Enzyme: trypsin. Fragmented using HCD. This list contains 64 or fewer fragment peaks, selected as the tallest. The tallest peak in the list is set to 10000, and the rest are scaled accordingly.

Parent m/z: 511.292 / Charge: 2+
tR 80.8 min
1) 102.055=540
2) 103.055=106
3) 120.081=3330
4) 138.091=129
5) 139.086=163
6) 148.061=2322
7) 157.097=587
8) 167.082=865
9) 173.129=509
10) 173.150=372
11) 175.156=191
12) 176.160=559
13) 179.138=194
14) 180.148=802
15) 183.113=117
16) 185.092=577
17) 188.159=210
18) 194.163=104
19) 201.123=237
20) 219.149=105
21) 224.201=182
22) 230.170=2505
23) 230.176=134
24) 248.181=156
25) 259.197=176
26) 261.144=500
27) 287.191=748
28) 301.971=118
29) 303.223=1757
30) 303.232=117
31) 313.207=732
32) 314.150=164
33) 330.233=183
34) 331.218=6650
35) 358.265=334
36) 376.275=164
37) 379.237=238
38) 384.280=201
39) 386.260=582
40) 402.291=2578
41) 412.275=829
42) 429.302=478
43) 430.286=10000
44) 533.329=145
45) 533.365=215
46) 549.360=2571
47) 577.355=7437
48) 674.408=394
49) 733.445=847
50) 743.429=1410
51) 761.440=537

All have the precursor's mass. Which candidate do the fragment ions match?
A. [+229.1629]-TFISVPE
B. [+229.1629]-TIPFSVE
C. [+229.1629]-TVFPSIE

Select C ([+229.1629]-TVFPSIE). The b and y ions that match come to 2 for A, 2 for B and 7 for C.

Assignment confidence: 0.99
What each peak is:
imm E 102.055
imm F 120.081
y1 148.061
internal PS-CO 157.097
internal PS-H2O 167.082
internal SI-CO 173.129
internal SI-H2O 183.113
internal PS 185.092
internal SI 201.123
tag ion 230.170
y2 261.144
a1 303.223
b1 331.218
a2 402.291
b2-H2O 412.275
b2 430.286
a3 549.360
b3 577.355
b4 674.408
a5 733.445
b5-H2O 743.429
b5 761.440